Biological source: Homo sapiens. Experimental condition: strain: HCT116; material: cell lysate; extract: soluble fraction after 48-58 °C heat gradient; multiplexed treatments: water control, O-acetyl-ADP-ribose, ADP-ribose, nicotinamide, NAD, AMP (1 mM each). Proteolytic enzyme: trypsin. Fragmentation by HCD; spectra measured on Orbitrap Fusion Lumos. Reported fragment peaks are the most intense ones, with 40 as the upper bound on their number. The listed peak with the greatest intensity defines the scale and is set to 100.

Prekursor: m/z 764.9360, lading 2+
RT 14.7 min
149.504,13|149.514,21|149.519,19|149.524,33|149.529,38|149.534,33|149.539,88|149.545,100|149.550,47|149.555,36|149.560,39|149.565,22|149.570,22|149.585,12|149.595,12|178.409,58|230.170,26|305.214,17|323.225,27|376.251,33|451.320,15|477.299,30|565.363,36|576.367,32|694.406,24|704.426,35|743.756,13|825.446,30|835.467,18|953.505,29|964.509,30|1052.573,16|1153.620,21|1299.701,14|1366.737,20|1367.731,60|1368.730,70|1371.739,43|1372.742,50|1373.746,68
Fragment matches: {"451.320": "y1", "565.363": "y3", "694.406": "y4", "825.446": "y5", "953.505": "y6", "1052.573": "y7", "1153.620": "y8", "376.251": "b1", "477.299": "b2", "576.367": "b3", "704.426": "b4", "835.467": "b5", "964.509": "b6", "305.214": "tag ion"}
Best hit: (tmtpro)-ATVQMEGGK(tmtpro)
Conf.: 99%
Also possible: nothing close
Formula: C53[13C]14H115N13[15N]4O20S | Calculated monoisotopic mass: 1527.8576 Da | Bond coverage: 7 of 8 | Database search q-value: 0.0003 | Observed mass: 1527.857 Da | Order not shown by the fragments: none